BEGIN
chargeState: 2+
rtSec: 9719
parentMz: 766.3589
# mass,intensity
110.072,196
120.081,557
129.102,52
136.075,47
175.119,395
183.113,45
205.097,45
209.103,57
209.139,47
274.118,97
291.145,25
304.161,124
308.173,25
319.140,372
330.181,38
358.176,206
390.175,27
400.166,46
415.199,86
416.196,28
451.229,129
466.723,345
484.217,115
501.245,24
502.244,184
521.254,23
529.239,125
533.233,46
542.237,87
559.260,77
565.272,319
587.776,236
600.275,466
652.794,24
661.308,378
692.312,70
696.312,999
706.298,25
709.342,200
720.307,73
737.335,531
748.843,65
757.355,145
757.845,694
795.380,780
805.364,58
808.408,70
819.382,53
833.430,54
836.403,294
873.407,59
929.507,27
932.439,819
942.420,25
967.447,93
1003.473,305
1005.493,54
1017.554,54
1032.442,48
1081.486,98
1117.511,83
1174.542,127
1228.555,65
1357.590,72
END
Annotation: y1 at 175.12; y2 at 304.16; y3 at 451.23; y4 at 565.27; y5 at 696.31; y6 at 795.38; y7 at 932.44; y7^2 at 466.72; y8 at 1003.47; y8^2 at 502.24; y9 at 1117.51; y9^2 at 559.26; y10 at 1174.54; y10^2 at 587.78; y11^2 at 661.31; b3 at 358.18; b4 at 415.20; b5 at 529.24; b6 at 600.28; b7 at 737.34; b8 at 836.40; b9 at 967.45; b10 at 1081.49; b11 at 1228.56; b12 at 1357.59; y11-17^2 at 652.79; b7-17 at 720.31; b8-17 at 819.38; a2 at 183.11; a3 at 330.18; a5 at 501.25; a7 at 709.34; a8 at 808.41; p-18^2 at 757.36; p-17^2 at 757.85; int FG at 205.10; int AH at 209.10; int AHV at 308.17; int FGN at 319.14; int FGNA at 390.18; imm(H) at 110.07; imm(F) at 120.08
Rank 1: [Gln->pyro-Glu]-QVFGNAHVMNFER
Confidence in the match: 99%
Modifications: cyclisation to pyroglutamate on the N-terminus
Chemical formula: C68H98N20O19S
Theoretical neutral mass: 1530.7038 Da
Share of listed intensity explained: 90%
Cleavages seen: 11 of 12
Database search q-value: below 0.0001
Neutral mass: 1530.703 Da
Order taken from the database: Q1-V2

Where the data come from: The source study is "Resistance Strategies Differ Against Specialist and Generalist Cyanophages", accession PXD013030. The sample: organism: Synechococcus; treatment: uninfected. Protease used: trypsin. The fragmentation method was HCD, and the measurements were made on Q Exactive.